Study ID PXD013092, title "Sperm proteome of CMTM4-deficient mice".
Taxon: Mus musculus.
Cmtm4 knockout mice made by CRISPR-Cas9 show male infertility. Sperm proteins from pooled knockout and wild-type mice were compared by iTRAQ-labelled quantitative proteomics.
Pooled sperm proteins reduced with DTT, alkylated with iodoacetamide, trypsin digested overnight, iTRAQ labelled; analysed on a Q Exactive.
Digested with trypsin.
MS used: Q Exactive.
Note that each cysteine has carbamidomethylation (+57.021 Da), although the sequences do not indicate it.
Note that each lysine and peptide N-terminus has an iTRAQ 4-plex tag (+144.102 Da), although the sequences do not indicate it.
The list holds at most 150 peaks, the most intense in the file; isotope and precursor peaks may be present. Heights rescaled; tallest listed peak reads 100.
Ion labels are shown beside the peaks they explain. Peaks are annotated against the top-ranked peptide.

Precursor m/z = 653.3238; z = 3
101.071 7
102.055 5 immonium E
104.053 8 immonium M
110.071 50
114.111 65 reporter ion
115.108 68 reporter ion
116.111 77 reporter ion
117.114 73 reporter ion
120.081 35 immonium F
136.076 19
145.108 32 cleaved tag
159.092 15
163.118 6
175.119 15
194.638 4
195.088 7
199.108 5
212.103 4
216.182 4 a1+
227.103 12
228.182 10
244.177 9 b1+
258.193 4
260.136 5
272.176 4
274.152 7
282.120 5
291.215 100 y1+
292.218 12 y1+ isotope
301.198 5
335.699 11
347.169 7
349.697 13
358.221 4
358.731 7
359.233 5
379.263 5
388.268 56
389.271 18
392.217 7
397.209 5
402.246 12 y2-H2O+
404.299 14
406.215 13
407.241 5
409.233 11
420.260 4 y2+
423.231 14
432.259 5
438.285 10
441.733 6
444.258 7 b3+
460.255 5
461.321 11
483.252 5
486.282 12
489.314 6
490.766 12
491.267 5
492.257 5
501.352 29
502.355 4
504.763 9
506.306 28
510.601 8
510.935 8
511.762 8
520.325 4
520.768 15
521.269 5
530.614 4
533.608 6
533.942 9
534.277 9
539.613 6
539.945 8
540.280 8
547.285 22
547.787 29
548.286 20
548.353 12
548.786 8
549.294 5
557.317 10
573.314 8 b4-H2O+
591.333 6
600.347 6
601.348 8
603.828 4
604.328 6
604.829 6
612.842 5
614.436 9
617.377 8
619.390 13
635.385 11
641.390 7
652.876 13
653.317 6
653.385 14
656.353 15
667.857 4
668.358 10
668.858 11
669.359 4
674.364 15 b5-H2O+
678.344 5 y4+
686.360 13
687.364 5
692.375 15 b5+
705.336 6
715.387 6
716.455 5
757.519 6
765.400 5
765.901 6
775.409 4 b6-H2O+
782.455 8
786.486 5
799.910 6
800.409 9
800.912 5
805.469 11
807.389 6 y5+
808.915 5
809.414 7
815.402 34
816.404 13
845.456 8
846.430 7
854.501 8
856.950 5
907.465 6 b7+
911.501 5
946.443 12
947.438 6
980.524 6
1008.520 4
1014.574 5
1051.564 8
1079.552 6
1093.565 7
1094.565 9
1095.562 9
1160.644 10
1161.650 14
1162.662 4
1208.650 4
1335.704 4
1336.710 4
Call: VAEFTTNLMEEEEK 0.99
PTMs: only the fixed ones
Formula: C79[13C]6H136N18[15N]2O30S
Calculated mass: 1956.9594 Da
Intensity explained: 32%
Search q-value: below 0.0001
From protein: Myosin-9 (Myh9, Q8VDD5)
Position in protein: 1001-1014
Precursor neutral mass: 1956.950 Da